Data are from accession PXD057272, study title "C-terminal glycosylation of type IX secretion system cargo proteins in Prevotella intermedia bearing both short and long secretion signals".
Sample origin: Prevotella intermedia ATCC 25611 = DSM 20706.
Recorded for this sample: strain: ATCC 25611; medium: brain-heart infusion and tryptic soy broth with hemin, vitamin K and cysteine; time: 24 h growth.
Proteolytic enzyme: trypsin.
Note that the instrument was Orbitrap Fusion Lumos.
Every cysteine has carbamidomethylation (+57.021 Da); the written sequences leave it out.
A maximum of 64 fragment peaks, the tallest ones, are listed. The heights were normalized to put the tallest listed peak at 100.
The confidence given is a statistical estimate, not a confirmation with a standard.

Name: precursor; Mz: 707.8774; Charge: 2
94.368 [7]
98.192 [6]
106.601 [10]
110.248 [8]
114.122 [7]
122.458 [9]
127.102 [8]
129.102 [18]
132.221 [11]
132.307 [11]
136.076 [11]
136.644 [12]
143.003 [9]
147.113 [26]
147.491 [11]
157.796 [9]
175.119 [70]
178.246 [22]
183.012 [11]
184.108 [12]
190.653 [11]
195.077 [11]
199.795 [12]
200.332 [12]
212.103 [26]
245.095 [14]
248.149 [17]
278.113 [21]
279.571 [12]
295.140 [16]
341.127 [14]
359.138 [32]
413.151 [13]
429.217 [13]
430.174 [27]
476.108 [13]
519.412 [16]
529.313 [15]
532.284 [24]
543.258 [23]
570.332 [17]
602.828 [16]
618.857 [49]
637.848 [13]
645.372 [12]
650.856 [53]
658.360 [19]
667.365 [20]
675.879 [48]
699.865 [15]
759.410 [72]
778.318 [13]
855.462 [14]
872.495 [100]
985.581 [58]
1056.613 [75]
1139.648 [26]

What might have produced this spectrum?
NPM(ox)AILNLKNDR
How sure: very strong

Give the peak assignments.
872.495 = y7, 1056.613 = y9, 759.410 = y6, 175.119 = y1, 985.581 = y8, 650.856 = y11^2, 618.857 = y11-64^2, 675.879 = parent-64^2, 359.138 = b3, 430.174 = b4, 1139.648 = y10-64, 212.103 = b2, 532.284 = y4, 543.258 = b5, 295.140 = b3-64, 245.095 = internal PM(ox), 341.127 = b3-18, 855.462 = y7-17, 429.217 = internal PM(ox)AI, 413.151 = b4-17, 645.372 = y5, 184.108 = a2, 195.077 = b2-17

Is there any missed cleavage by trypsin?
After K9; 1 in total.

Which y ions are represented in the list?
y1, y4, y5, y6, y7, y8, y9 and y11.

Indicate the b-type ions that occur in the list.
b2, b3, b4 and b5.

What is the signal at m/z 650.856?
You are looking at y11^2 at m/z 650.856, which corresponds to the last 11 residues (PMAILNLKNDR), charge 2+.